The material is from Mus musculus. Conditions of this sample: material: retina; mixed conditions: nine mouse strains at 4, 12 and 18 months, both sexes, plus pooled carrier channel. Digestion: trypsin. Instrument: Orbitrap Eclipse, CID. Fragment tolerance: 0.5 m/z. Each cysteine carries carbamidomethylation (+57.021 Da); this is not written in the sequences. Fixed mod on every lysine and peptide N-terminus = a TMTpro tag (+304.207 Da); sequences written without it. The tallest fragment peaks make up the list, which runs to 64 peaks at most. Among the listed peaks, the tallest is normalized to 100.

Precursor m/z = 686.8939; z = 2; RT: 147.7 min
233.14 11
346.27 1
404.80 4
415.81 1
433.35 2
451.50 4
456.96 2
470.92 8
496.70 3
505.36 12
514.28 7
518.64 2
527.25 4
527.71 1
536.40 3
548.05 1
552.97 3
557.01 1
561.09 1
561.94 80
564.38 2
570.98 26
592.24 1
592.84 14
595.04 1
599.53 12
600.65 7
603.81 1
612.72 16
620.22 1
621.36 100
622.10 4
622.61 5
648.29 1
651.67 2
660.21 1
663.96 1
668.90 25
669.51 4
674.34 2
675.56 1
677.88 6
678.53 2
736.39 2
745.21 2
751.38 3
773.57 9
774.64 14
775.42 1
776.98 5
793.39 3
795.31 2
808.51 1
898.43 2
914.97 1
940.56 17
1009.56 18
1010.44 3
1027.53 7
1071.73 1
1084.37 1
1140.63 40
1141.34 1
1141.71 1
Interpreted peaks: 233.14 y2 | 346.27 y3 | 677.88 parent-H2O^2 | 736.39 b4 | 751.38 y7 | 793.39 b5 | 898.43 y8 | 940.56 b6 | 1009.56 b7-H2O | 1027.53 b7 | 1140.63 b8
Best candidate: GIFNGFSITL (99%)
Modifications: only the fixed ones
Monoisotopic mass: 1371.7723 Da
Mass error: +0.7 ppm
Intensity explained: 21%
Backbone bonds with an ion: 7 of 9
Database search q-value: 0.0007
Protein: Solute carrier family 25 member 3 (Slc25a3, Q8VEM8)
Residues: 97-106
Taxon: Mus musculus
Neutral mass: 1371.773 Da
Residues the ladder does not order: G1-I2, T9-L10